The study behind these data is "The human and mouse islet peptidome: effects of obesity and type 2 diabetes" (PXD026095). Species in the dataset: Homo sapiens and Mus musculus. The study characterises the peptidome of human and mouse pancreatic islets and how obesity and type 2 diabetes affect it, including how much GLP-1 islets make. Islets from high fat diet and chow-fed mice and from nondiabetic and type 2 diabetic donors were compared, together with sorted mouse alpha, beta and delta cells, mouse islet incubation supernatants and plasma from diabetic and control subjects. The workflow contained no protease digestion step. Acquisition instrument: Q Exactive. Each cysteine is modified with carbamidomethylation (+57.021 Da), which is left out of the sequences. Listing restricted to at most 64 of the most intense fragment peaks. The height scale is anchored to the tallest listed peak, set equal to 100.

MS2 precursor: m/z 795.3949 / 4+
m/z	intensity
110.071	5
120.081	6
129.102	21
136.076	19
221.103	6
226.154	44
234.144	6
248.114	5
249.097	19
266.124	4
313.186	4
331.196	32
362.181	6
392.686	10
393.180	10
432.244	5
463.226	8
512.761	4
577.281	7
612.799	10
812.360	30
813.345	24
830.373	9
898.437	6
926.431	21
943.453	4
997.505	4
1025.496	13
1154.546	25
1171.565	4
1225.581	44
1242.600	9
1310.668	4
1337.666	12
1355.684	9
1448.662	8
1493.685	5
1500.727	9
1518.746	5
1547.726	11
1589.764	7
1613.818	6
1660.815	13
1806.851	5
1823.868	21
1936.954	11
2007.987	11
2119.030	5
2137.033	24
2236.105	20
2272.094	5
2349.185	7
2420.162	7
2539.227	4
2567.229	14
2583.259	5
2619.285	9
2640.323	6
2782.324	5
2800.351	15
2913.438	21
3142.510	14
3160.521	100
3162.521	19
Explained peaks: nothing assigned
Sequence: unassigned
Precursor neutral mass: 3177.550 Da